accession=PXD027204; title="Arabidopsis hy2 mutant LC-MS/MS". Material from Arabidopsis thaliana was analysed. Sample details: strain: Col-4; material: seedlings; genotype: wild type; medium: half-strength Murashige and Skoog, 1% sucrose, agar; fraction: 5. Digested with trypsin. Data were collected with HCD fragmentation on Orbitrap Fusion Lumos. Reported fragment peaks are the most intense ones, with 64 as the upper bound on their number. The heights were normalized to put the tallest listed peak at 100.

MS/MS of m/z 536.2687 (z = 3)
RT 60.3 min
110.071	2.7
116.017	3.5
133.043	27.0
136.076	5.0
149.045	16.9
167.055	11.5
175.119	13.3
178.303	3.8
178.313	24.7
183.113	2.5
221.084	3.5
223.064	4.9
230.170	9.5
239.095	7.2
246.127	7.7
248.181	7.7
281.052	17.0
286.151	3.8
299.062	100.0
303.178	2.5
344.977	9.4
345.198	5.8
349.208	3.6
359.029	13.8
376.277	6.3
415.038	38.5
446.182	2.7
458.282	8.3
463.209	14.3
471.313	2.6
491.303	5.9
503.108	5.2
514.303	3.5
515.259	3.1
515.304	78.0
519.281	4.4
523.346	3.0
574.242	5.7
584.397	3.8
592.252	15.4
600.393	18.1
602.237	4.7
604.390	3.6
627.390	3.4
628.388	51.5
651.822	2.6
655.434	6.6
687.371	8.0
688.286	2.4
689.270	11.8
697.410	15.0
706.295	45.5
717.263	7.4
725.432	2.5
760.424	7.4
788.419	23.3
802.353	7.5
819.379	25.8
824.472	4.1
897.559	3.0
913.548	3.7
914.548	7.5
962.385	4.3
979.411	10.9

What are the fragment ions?
175.119: y1, 303.178: y2, 463.209: y3, 592.252: y4, 706.295: y5, 819.379: y6, 979.411: y7, 345.198: b1, 458.282: b2, 515.304: b3, 628.388: b4, 788.419: b5, 286.151: y2-17, 446.182: y3-17, 574.242: y4-18, 688.286: y5-18, 689.270: y5-17, 802.353: y6-17, 962.385: y7-17, 600.393: a4, 760.424: a5, 133.043: imm. C(cam), 230.170: tag ion

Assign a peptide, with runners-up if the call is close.
[+229.1629]-DLGIC[+57.0215]LNEC[+57.0215]QR
Reliability: 0.99

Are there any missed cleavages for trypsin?
Missed cleavages: none.